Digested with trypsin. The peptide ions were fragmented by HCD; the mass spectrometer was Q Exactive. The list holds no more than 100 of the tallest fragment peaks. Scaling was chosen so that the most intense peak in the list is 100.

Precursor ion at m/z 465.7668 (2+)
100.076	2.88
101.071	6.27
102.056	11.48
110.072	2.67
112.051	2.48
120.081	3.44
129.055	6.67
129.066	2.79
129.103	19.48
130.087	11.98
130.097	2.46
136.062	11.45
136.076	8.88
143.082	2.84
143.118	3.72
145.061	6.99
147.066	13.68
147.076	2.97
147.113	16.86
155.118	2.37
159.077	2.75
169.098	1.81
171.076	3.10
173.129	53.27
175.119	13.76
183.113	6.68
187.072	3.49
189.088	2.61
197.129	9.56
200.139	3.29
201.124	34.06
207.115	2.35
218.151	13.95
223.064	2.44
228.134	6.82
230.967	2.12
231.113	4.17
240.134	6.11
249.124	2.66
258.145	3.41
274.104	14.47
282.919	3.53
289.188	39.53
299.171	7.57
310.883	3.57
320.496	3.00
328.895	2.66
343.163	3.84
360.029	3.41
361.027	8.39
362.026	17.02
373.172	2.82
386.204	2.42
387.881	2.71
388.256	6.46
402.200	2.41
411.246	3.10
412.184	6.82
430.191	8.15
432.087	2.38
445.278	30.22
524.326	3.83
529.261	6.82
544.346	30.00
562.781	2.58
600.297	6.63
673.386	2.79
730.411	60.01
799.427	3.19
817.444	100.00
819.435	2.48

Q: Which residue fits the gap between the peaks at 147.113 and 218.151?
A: It works out to 71.038, which fits alanine (A) (residue mass 71.037).

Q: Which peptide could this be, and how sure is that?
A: ISGEVGVAAK
Assignment confidence: 99%

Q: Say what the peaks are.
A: 147.113 = y(1), 218.151 = y(2), 289.188 = y(3), 388.256 = y(4), 445.278 = y(5), 544.346 = y(6), 673.386 = y(7), 730.411 = y(8), 817.444 = y(9), 201.124 = b(2), 258.145 = b(3), 129.103 = y(1)-H2O, 130.087 = y(1)-NH3, 200.139 = y(2)-H2O, 799.427 = y(9)-H2O, 183.113 = b(2)-H2O, 240.134 = b(3)-H2O, 173.129 = a(2), 143.082 = int. AA, 145.061 = int. SG, 159.077 = int. GE-CO, 187.072 = int. GE, 228.134 = int. GVA, 274.104 = int. SGE, 299.171 = int. GVAA, 343.163 = int. GEVG, 373.172 = int. SGEV, 102.056 = immonium E

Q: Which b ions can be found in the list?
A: b2 and b3.

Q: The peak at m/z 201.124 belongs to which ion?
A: Identity of m/z 201.124: b(2) - the first 2 residues (IS), charge 1+.